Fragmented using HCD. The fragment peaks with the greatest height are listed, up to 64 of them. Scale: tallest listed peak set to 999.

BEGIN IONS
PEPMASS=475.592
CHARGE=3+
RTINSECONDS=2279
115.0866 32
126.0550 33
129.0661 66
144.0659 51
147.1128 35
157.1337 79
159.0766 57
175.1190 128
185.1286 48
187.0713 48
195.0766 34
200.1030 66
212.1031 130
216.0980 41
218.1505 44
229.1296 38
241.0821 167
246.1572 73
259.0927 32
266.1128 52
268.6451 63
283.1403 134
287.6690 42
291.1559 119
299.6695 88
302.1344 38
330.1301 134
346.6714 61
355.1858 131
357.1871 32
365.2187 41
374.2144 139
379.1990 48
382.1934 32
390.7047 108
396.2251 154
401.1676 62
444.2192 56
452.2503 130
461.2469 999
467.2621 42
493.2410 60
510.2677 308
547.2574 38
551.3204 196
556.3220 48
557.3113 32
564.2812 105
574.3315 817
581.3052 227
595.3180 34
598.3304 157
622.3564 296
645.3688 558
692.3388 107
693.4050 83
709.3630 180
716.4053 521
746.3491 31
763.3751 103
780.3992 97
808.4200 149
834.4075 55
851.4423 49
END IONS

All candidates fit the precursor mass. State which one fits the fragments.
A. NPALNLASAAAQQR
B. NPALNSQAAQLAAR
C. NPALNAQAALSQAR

C fits best. The b and y ions that match come to 5 for A, 6 for B and 16 for C.

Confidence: 99%
Fragment annotation:
461.25: y4
574.33: y5
645.37: y6
716.41: y7
510.27: b5
581.31: b6
709.36: b7
598.33: y12-18^2+
396.23: b4
374.21: y3
283.14: b3
212.10: b2
175.12: y1
692.34: b7-17
564.28: b6-17
763.38: b8-17
780.40: b8
157.13: int. AL-28
246.16: y2
200.10: int. AQ
493.24: b5-17
444.22: y4-17
834.41: b9-17
266.11: b3-17
851.44: b9
556.32: y5-18
379.20: b4-17
185.13: int. AL
467.26: int. PALNA
287.67: y5^2+
216.10: int. SQ
229.13: y2-17
195.08: b2-17
595.32: int. PALNAQ
357.19: y3-17